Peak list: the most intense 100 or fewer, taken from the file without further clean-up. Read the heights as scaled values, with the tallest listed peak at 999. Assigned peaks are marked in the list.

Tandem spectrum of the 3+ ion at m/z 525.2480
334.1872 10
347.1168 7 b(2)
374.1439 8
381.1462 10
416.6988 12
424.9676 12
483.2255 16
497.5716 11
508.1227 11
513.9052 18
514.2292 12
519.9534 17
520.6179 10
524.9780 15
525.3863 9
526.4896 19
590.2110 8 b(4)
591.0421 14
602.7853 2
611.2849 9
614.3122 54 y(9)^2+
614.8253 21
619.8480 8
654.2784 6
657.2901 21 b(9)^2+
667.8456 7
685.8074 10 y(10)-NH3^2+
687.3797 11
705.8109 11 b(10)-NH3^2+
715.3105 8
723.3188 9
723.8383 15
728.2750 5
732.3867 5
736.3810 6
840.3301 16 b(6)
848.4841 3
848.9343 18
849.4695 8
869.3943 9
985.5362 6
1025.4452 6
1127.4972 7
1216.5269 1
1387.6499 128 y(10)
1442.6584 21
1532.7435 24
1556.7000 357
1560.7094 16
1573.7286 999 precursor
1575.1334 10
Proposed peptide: WC[Carbamidomethyl]NEHLK[hydroxyisobutyryl]C[Carbamidomethyl]VNK
Match confidence: less likely
Other possibilities: WC[Carbamidomethyl]NEHLKC[Carbamidomethyl]VNK[hydroxyisobutyryl] - less likely
Too few site-determining ions to place the modification firmly.
Observed mass: 1572.722 Da

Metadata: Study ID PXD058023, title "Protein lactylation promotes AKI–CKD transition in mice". The analysed material came from Mus musculus. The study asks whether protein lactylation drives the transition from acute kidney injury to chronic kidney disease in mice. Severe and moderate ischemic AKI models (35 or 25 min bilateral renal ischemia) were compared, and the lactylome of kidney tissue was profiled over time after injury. Recorded for this sample: material: kidney. Protease used: trypsin. The measurements were made on timsTOF Pro. Note that fragments of known charge are reported as if singly charged.